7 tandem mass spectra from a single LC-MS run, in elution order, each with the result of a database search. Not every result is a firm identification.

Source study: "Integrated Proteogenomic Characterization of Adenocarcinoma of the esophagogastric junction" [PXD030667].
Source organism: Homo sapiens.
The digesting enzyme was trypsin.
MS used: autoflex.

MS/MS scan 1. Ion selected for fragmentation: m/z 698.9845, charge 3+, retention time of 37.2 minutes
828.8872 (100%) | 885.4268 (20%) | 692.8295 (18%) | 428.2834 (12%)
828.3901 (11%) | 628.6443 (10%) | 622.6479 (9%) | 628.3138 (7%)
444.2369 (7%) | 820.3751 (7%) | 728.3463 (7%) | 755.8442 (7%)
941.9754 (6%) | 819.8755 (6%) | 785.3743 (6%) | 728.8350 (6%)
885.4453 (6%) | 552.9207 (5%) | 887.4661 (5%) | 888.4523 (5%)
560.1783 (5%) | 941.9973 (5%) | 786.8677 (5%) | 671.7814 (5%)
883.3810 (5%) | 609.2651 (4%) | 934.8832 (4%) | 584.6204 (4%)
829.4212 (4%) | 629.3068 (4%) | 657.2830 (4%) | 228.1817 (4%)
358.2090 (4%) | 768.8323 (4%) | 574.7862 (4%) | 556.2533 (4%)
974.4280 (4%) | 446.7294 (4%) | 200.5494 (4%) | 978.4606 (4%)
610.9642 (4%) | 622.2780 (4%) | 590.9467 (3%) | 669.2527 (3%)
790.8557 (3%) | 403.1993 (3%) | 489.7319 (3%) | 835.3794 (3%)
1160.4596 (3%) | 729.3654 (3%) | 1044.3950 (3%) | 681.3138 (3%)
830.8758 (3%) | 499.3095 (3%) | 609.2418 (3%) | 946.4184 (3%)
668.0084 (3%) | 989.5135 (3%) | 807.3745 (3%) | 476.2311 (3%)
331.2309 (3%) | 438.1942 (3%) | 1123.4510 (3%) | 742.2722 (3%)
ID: GEDKDGVKYQVS[+79.9663]LTESMK via the M+1 peak
Assignment confidence: speculative, 20%
Other contenders: HIT[+79.9663]FAGKFEPVQHWC[+57.0215]R via the M+2 peak, speculative, 10%
The evidence is split between these peptides.
Identified fragments (top candidate): 974.4280 [y8] | 829.4212 [b8]

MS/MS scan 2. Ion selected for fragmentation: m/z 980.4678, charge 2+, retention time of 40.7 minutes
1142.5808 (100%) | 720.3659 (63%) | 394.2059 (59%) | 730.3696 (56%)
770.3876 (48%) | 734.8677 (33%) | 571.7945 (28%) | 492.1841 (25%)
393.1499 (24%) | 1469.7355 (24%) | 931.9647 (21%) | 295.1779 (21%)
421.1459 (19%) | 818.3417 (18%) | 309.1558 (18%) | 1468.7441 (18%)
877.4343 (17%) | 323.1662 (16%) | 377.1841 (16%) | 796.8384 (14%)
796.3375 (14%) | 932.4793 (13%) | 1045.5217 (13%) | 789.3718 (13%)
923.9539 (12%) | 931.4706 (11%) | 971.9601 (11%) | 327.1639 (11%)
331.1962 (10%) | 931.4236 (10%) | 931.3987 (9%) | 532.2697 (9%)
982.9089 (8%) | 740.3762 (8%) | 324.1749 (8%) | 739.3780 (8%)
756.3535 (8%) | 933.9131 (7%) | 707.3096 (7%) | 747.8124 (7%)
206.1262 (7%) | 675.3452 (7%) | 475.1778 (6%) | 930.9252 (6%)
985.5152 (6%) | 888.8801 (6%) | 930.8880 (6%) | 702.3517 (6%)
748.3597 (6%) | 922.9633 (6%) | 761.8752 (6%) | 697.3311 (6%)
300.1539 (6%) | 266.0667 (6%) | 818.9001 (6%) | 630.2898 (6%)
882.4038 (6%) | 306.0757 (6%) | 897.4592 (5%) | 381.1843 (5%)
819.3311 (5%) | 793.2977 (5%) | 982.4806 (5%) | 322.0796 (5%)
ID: S[+79.9663]PGVAPTQPPAFPTSNPSK
Assignment confidence: firm, 99%
Other contenders: none found
Identified fragments: 331.1962 [y3] | 532.2697 [y5] | 730.3696 [y7] | 877.4343 [y8] | 1045.5217 [y10] | 1142.5808 [y11] | 571.7945 [y11++] | 1468.7441 [y14] | 734.8677 [y14++] | 770.3876 [y15++] | 322.0796 [b3] | 421.1459 [b4] | 492.1841 [b5] | 818.3417 [b8] | 761.8752 [y15-NH3++] | 323.1662 [b4-H3PO4] | 394.2059 [b5-H3PO4] | 720.3659 [b8-H3PO4] | 985.5152 [b11-H3PO4] | 393.1499 [a4] | 931.4706 [p-H3PO4++] | 971.9601 [p-NH3++] | 309.1558 [internal PTQ-H2O] | 327.1639 [internal PTQ] | 931.9647 [p-H3PO4++ isotope] | 1469.7355 [y14 isotope]

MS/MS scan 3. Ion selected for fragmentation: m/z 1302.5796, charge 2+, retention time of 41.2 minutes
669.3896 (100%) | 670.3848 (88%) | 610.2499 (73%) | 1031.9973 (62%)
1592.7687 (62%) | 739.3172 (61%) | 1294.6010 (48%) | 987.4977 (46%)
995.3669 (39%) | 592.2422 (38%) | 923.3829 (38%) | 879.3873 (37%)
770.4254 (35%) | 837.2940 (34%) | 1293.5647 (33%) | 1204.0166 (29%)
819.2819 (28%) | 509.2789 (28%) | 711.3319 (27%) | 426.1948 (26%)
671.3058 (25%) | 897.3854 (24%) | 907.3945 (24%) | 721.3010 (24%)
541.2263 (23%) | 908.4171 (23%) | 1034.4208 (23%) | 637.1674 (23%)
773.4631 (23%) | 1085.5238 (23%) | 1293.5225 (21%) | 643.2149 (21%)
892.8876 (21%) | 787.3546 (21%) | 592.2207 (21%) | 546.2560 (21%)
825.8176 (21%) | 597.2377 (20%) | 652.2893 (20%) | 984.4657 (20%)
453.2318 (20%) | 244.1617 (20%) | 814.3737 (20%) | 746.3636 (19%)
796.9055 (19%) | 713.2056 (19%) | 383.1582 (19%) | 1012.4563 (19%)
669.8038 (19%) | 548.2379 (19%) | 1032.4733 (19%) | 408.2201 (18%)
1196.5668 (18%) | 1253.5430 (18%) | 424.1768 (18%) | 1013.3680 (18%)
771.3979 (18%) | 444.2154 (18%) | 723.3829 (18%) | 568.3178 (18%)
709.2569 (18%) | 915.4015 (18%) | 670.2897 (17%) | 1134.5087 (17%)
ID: S[+79.9663]ISSSPSEGTPTVGSYGC[+57.0215]TPQSLPK
Assignment confidence: tentative, 55%
Other contenders: SISSS[+79.9663]PSEGTPTVGSYGC[+57.0215]TPQSLPK, speculative, 15%; SISS[+79.9663]SPSEGTPTVGSYGC[+57.0215]TPQSLPK, speculative, 5%
The site of the modification is ambiguous.
Identified fragments (top candidate): 244.1617 [y2] | 669.3896 [y6] | 770.4254 [y7] | 987.4977 [y9] | 1294.6010 [y12] | 1031.9973 [y20++] | 1013.3680 [b10] | 444.2154 [b5-H3PO4] | 837.2940 [b8-H2O] | 814.3737 [b9-H3PO4] | 915.4015 [b10-H3PO4] | 995.3669 [b10-H2O] | 1012.4563 [b11-H3PO4] | 1293.5647 [p-H2O++]

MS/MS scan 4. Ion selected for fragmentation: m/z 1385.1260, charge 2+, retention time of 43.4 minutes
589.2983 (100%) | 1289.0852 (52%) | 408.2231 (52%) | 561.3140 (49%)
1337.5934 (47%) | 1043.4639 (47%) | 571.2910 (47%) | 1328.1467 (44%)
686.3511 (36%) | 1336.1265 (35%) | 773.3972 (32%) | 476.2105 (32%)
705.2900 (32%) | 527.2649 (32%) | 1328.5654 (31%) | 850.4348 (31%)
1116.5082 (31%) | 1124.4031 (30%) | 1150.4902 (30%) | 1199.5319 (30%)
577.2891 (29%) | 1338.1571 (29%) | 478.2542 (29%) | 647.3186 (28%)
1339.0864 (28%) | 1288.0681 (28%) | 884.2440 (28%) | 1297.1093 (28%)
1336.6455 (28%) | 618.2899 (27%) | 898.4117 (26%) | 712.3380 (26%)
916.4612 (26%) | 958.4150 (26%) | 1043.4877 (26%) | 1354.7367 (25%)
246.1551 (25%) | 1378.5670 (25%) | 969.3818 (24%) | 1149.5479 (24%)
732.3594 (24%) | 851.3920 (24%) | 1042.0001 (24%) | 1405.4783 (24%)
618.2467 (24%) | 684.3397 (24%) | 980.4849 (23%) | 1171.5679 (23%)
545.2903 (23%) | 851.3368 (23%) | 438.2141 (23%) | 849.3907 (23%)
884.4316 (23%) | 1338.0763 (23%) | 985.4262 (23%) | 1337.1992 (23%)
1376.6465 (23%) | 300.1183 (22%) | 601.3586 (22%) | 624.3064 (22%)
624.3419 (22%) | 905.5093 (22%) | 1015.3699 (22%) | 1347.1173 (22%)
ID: LPNTYPNSSS[+79.9663]PGPGGLGGSVHYATMAR via the M+1 peak
Assignment confidence: tentative, 40%
Other contenders: LPNTYPNSS[+79.9663]SPGPGGLGGSVHYATMAR via the M+1 peak, speculative, 20%; LPNTYPNS[+79.9663]SSPGPGGLGGSVHYATMAR via the M+1 peak, speculative, 5%; LPNTYPNSSSPGPGGLGGS[+79.9663]VHYATMAR via the M+1 peak, speculative, 5%
The site of the modification is ambiguous.
Identified fragments (top candidate): 246.1551 [y2] | 712.3380 [y6] | 849.3907 [y7] | 1149.5479 [y11] | 1376.6465 [y14] | 589.2983 [b5] | 686.3511 [b6] | 408.2231 [b4-H2O] | 571.2910 [b5-H2O] | 1043.4877 [b10-H3PO4] | 1289.0852 [b26-NH3++] | 476.2105 [internal PNTY]

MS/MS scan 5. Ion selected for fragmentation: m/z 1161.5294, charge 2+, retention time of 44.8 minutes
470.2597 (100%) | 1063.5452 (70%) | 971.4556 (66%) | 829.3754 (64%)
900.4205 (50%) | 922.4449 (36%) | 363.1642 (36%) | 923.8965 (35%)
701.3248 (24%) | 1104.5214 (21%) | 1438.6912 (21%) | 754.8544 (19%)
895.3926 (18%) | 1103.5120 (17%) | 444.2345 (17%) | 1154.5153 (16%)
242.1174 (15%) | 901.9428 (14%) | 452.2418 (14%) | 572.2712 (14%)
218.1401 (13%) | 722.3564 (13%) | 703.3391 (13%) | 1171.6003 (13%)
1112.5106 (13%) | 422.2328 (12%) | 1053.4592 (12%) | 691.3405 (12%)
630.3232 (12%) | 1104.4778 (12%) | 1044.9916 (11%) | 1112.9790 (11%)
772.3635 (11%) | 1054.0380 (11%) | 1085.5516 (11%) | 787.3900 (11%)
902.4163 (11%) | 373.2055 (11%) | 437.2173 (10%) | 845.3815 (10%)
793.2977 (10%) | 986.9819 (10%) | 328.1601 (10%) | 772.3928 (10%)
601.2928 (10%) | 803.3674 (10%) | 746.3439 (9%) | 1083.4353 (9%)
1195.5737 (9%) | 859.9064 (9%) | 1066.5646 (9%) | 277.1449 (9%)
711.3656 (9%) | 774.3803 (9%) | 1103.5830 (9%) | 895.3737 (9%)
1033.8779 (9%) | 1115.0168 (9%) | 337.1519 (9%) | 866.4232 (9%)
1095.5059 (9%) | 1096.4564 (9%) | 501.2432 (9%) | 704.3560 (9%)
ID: YAQLGPSS[+79.9663]PEQLAAGAEEGGGPR
Assignment confidence: fair, 80%
Other contenders: YAQLGPS[+79.9663]SPEQLAAGAEEGGGPR, speculative, 15%
The site of the modification is ambiguous.
Identified fragments (top candidate): 572.2712 [y6] | 701.3248 [y7] | 772.3635 [y8] | 829.3754 [y9] | 900.4205 [y10] | 971.4556 [y11] | 1438.6912 [y15] | 895.3926 [y18++] | 923.8965 [y19++] | 363.1642 [b3] | 630.3232 [b6] | 1195.5737 [y13-NH3]

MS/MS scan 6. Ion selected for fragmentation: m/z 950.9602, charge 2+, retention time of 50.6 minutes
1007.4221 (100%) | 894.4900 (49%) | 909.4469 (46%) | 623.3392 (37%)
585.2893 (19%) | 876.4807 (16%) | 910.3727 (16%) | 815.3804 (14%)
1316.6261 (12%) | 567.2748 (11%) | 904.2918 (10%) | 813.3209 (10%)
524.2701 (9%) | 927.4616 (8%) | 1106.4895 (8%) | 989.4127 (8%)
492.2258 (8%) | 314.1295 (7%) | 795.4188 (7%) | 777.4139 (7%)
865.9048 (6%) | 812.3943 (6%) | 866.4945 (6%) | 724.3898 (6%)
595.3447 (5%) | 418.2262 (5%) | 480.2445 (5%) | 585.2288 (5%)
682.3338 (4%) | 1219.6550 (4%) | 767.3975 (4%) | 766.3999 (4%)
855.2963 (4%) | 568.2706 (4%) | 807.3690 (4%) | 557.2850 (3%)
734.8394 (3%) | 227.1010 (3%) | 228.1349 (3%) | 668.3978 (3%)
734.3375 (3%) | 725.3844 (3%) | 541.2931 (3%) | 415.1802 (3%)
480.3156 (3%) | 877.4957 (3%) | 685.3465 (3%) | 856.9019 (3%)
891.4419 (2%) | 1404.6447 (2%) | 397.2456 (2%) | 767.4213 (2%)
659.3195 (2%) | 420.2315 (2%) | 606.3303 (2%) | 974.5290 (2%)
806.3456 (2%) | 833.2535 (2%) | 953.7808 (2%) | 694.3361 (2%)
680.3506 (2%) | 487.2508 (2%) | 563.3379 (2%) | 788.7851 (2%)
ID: GLTPESPIVPPPMS[+79.9663]PSSK
Assignment confidence: good, 90%
Other contenders: none found
Identified fragments: 418.2262 [y4] | 585.2288 [y5] | 813.3209 [y7] | 910.3727 [y8] | 1007.4221 [y9] | 1106.4895 [y10] | 1316.6261 [y12] | 815.3804 [y15++] | 865.9048 [y16++] | 585.2893 [b6] | 682.3338 [b7] | 795.4188 [b8] | 894.4900 [b9] | 487.2508 [y5-H3PO4] | 812.3943 [y8-H3PO4] | 909.4469 [y9-H3PO4] | 989.4127 [y9-H2O] | 766.3999 [y15-H3PO4++] | 856.9019 [y16-H2O++] | 480.2445 [b5-H2O] | 567.2748 [b6-H2O] | 777.4139 [b8-H2O] | 876.4807 [b9-H2O] | 866.4945 [a9] | 227.1010 [internal PE] | 397.2456 [internal SPIV] | 415.1802 [internal TPES] | 524.2701 [internal PESPI] | 623.3392 [internal PESPIV]

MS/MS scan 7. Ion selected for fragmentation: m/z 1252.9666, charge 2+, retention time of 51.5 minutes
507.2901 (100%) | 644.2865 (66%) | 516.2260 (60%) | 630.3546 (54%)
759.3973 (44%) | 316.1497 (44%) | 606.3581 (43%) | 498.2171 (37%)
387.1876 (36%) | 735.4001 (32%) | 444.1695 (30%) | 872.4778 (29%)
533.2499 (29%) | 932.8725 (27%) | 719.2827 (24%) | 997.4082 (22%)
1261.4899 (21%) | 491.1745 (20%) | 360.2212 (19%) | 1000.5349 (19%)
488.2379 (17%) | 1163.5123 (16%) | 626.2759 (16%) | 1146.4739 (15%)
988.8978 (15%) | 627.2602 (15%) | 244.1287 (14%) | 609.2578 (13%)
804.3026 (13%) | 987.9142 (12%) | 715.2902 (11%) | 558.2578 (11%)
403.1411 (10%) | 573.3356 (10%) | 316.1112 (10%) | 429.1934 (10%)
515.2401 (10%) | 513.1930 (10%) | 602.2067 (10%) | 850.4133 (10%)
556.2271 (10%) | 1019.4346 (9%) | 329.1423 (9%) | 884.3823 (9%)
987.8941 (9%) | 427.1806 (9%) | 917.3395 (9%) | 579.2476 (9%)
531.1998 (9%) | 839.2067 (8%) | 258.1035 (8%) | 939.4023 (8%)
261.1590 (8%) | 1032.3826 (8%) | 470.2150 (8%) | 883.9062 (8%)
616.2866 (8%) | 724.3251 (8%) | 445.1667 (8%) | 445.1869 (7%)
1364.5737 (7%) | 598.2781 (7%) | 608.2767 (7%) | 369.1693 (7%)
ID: ELDDS[+79.9663]SS[+79.9663]ESS[+79.9663]DLQLEGPSTLR
Assignment confidence: speculative, 15%
Other contenders: ELDDS[+79.9663]SSES[+79.9663]S[+79.9663]DLQLEGPSTLR, speculative, 15%; ELDDS[+79.9663]S[+79.9663]SESS[+79.9663]DLQLEGPSTLR, speculative, 15%; ELDDSS[+79.9663]S[+79.9663]ESS[+79.9663]DLQLEGPSTLR, speculative, 10%
The site of the modification is ambiguous.
Identified fragments (top candidate): 573.3356 [y5] | 630.3546 [y6] | 759.3973 [y7] | 872.4778 [y8] | 1000.5349 [y9] | 884.3823 [y16-H3PO4++]